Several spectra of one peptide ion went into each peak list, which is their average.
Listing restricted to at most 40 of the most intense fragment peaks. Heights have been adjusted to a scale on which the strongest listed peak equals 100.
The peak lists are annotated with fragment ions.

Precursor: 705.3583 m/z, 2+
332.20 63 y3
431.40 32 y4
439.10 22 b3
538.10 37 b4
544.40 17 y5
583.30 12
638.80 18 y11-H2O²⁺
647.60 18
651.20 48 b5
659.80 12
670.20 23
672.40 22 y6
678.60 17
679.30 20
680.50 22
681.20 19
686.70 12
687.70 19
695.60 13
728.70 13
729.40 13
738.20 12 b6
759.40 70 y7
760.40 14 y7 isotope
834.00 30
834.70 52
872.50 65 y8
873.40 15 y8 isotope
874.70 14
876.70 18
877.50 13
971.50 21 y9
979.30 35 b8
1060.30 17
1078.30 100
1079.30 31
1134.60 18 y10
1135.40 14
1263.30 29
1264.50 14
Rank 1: DC(cam)YVLSQLVGQK - 99%
Formula: C61H100N16O20S
Matched intensity: 48%
Bond coverage: 8 of 11
Order taken from the database: D1-C2, G10-K12

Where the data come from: The sample was prepared from Rattus norvegicus. The method of fragmentation was CID. Low-resolution MS/MS; allow 0.5 m/z on fragment masses.